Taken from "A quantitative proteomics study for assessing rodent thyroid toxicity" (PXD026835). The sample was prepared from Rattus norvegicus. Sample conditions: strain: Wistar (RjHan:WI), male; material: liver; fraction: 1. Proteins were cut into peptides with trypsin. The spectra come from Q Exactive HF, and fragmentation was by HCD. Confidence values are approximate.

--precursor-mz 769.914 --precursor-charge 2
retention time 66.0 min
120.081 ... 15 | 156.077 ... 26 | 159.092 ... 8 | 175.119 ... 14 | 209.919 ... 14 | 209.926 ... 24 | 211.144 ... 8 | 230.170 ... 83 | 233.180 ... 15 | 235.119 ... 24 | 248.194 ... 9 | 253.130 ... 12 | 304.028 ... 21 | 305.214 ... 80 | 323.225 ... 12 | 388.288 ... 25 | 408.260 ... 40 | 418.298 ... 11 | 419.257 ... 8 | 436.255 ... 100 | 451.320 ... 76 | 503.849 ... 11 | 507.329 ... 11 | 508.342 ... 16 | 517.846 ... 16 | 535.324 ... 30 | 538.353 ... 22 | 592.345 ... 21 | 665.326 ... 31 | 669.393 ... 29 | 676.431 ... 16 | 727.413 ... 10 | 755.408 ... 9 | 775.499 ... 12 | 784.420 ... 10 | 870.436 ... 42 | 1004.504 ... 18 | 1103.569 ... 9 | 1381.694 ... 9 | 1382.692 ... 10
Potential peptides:
1. (tmtpro)-MVGYDMSK(tmtpro) 99%
Cleavages seen: 7 of 7
Neutral mass: 1537.813 Da
Residues whose order the peaks leave open: none
Peak labels: 436.255 (b1), 305.214 (intact tag), 451.320 (y1), 870.436 (b5), 408.260 (a1), 535.324 (b2), 669.393 (y3), 538.353 (y2), 592.345 (b3), 1004.504 (y6), 507.329 (a2), 784.420 (y4), 727.413 (a4), 1103.569 (y7), 755.408 (b4)